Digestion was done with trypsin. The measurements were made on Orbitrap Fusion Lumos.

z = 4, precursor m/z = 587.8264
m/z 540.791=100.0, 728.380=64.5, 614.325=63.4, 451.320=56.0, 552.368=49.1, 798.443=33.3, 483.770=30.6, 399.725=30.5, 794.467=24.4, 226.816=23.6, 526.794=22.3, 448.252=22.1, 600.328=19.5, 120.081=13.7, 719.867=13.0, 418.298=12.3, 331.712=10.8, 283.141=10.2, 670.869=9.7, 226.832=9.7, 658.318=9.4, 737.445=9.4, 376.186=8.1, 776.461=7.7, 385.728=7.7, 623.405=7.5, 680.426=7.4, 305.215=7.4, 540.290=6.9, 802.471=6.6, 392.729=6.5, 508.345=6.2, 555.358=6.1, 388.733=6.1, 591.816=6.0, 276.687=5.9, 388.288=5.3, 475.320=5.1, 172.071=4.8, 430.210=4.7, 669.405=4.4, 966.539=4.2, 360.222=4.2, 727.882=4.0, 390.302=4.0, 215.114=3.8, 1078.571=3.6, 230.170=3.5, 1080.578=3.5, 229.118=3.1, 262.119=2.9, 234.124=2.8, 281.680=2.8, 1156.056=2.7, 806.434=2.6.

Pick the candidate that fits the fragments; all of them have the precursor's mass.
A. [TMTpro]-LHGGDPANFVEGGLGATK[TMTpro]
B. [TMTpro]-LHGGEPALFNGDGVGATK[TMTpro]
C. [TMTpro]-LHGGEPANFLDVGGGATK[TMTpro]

Option C.

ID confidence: 0.99
Peak labels:
120.081,Imm-F
172.071,int. GGG
229.118,int. LD
234.124,int. NF-CO
262.119,int. NF
276.687,y2++
283.141,int. PAN
305.215,tag ion
331.712,y4-H2O++
360.222,y5-H2O++
376.186,int. FLD
388.733,y6-H2O++
390.302,a1
399.725,b5++
418.298,b1
430.210,int. PANF
448.252,b6++
451.320,y1
483.770,b7++
540.791,b8++
552.368,y2
555.358,b2
614.325,b9++
623.405,y3
658.318,int. PANFLD
669.405,b4
670.869,b10++
680.426,y4
719.867,b11-NH3++
728.380,b11++
737.445,y5
776.461,y6-H2O
794.467,y6
798.443,b5
806.434,b13++
966.539,b7
1080.578,b8